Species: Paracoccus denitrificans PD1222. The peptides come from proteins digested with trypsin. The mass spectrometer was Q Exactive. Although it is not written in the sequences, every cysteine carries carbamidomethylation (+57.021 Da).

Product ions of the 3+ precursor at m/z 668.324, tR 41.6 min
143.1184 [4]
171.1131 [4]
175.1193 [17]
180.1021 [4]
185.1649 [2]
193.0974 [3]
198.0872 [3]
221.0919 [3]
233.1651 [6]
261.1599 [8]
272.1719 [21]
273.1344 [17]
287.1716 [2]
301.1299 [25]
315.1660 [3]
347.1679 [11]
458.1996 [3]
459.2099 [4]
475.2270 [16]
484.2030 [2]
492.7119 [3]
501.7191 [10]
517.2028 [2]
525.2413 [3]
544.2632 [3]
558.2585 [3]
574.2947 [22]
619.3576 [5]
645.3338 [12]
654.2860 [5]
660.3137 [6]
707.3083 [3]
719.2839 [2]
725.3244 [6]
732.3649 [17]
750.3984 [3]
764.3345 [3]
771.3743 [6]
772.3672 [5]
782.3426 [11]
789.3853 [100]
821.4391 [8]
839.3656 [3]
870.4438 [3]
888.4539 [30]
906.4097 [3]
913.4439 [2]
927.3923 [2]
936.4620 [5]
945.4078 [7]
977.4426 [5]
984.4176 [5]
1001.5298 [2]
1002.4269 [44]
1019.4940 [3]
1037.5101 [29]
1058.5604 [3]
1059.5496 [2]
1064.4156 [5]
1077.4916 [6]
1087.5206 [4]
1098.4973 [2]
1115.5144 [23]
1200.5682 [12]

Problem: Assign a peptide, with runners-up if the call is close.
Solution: TGHTQEAGYGLVGSAVQGDR [99%]

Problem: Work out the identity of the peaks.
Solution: 143.1184 int. GL-CO | 171.1131 int. GL | 175.1193 y1 | 193.0974 int. GY-CO | 221.0919 int. GY | 315.1660 int. VGSA | 347.1679 y3 | 458.1996 y4-NH3 | 475.2270 y4 | 492.7119 b10-H2O++ | 501.7191 b10++ | 525.2413 b5 | 558.2585 b11++ | 574.2947 y5 | 645.3338 y6 | 654.2860 b6 | 707.3083 b7-H2O | 725.3244 b7 | 732.3649 y7 | 764.3345 b8-H2O | 771.3743 y8-H2O | 782.3426 b8 | 789.3853 y8 | 870.4438 y9-H2O | 888.4539 y9 | 906.4097 b19-NH3++ | 927.3923 b9-H2O | 945.4078 b9 | 984.4176 b10-H2O | 1001.5298 y10 | 1002.4269 b10 | 1058.5604 y11 | 1087.5206 a11 | 1115.5144 b11
Likely interfering peptide: HYTDAMPLYAR, 2+, precursor 669.32. Ions: 301.1299 b2 | 517.2028 b4 | 619.3576 y5 | 719.2839 b6 | 750.3984 y6 | 821.4391 y7 | 936.4620 y8 | 1037.5101 y9 | 1200.5682 y10